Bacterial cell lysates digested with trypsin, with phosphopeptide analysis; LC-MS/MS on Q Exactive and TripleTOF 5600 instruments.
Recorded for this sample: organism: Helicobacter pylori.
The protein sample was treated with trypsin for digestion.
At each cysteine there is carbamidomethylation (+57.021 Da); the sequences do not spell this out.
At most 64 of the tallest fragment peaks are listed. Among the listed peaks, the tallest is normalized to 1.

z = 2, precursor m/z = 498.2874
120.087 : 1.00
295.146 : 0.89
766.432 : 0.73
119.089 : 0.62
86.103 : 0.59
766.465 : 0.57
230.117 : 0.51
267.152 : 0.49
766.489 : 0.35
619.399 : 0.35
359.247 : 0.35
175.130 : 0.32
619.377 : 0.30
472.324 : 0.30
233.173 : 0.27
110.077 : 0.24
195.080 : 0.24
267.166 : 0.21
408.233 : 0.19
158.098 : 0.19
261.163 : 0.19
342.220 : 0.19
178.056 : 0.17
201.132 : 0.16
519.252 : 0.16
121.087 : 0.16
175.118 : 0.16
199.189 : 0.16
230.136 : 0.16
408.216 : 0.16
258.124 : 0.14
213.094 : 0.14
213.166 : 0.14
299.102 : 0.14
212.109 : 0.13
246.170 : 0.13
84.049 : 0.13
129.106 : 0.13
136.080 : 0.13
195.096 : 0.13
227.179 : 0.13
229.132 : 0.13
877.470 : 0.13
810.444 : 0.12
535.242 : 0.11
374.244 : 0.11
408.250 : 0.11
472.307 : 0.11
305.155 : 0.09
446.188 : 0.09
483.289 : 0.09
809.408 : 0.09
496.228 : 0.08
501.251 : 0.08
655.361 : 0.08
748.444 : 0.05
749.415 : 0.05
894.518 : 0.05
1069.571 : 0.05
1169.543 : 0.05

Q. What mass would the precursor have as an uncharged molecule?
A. Computed: 994.560 Da. Method: (m/z − 1.00728) × 2.

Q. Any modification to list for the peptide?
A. Modifications to report: none.

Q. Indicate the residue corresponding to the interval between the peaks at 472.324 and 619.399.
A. Between the peaks lies a gap of 147.075, matching phenylalanine (F), for which the residue mass is 147.068.

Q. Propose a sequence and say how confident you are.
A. TQFFIIAR 99%

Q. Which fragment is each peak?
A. y1-NH3 (158.098); y1 (175.118); b2-H2O (212.109); b2-NH3 (213.094); y2-NH3 (229.132); b2 (230.117); y3-NH3 (342.220); y3 (359.247); internal FII (374.244); internal FFI (408.233); y4 (472.324); y5 (619.399); y6-NH3 (749.415); y6 (766.465); y7-NH3 (877.470); y7 (894.518)

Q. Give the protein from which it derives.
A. Uncharacterized protein (B0X56_02580, A0ABD6QXZ3, Helicobacter pylori), residues 125 to 132; number of other genes with the same peptide: 2.

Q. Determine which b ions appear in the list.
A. b2.